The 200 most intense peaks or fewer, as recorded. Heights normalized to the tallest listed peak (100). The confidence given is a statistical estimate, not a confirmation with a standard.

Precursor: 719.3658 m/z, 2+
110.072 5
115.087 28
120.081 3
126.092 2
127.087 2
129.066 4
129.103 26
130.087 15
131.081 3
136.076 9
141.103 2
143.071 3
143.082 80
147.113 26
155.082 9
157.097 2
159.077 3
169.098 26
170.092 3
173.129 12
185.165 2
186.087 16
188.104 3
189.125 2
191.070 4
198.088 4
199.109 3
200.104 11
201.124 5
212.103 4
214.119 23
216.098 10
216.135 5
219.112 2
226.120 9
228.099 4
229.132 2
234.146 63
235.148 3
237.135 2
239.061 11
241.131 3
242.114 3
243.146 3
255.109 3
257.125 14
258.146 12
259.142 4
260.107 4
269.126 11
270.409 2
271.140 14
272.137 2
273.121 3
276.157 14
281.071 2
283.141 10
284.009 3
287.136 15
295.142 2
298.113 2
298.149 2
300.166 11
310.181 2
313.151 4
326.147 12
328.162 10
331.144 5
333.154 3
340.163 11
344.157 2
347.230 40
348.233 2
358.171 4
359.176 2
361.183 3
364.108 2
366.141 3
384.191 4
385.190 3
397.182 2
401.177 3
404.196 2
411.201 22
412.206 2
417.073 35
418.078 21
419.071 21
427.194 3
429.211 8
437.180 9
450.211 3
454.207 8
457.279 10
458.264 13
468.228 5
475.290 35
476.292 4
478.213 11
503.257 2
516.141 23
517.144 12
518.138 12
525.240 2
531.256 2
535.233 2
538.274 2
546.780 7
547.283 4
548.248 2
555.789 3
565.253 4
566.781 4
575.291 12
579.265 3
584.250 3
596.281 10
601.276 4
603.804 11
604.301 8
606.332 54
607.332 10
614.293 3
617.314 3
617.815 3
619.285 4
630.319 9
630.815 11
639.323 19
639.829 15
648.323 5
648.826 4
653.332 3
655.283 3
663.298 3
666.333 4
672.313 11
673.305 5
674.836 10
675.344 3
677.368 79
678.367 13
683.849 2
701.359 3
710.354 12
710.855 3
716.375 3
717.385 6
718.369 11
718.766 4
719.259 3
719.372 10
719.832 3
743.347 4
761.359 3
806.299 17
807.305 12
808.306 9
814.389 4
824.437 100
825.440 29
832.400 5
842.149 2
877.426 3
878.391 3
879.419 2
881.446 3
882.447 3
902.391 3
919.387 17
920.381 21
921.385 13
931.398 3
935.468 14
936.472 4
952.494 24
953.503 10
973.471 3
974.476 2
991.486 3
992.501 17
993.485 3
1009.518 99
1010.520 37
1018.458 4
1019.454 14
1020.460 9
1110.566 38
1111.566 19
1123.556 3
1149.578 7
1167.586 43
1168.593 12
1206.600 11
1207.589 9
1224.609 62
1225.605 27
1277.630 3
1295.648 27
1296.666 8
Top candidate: AAAGGTGQFAMQLSK (almost certain, 99%)
Modifications: none
Mass error: +6.2 ppm
Matched intensity: 67%
Protein match: Prostaglandin reductase 3 (PTGR3, Q8N4Q0)
Position in protein: 180-194
Protein's organism: Homo sapiens
Neutral mass: 1436.717 Da
Peak identities: a2 = 115.09, Imm-F = 120.08, AG internal = 129.07, y1-H2O = 129.10, y1-NH3 = 130.09, GT-CO internal = 131.08, b2 = 143.08, y1 = 147.11, GT internal = 159.08, LS-CO internal = 173.13, GQ internal = 186.09, GGT-H2O internal = 198.09, AAG internal = 200.10, LS internal = 201.12, b3 = 214.12, GGT internal = 216.10, y2-H2O = 216.14, FA internal = 219.11, y2 = 234.15, y2 isotope = 235.15, a4 = 243.15, AAGG internal = 257.13, MQ internal = 260.11, TGQ-H2O internal = 269.13, b4 = 271.14, GGTG internal = 273.12, TGQ internal = 287.14, a5 = 300.17, b5 = 328.16, AMQ internal = 331.14, GQF internal = 333.15, GTGQ internal = 344.16, y3 = 347.23, y3 isotope = 348.23, GQFA internal = 404.20, b6-H2O = 411.20, b6-H2O isotope = 412.21, b6 = 429.21, y4-H2O = 457.28, y4-NH3 = 458.26, y4 = 475.29, y4 isotope = 476.29, QFAM internal = 478.21, y10-H2O++ = 546.78, y10-H2O++ isotope = 547.28, y10++ = 555.79, y11-H2O++ = 575.29, b8-H2O = 596.28, y12-H2O++ = 603.80, y12-H2O++ isotope = 604.30, y5 = 606.33, y5 isotope = 607.33, b8 = 614.29, y13-H2O++ = 639.32, y13-H2O++ isotope = 639.83, y13++ = 648.32, y13++ isotope = 648.83, y14-H2O++ = 674.84, y6 = 677.37, y6 isotope = 678.37, y14++ = 683.85, parent-H2O++ = 710.35, parent-H2O++ isotope = 710.86, b9-H2O = 743.35, b9 = 761.36, b10-H2O = 814.39, y7 = 824.44, y7 isotope = 825.44, b10 = 832.40, y8-NH3 = 935.47, y8-NH3 isotope = 936.47, y8 = 952.49, y8 isotope = 953.50, y9 = 1009.52, y9 isotope = 1010.52, y10 = 1110.57, y10 isotope = 1111.57, y11-H2O = 1149.58, y11 = 1167.59, y11 isotope = 1168.59, y12-H2O = 1206.60, y12 = 1224.61, y12 isotope = 1225.61, y13-H2O = 1277.63, y13 = 1295.65

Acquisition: The material is from Homo sapiens. Fragmentation technique: HCD.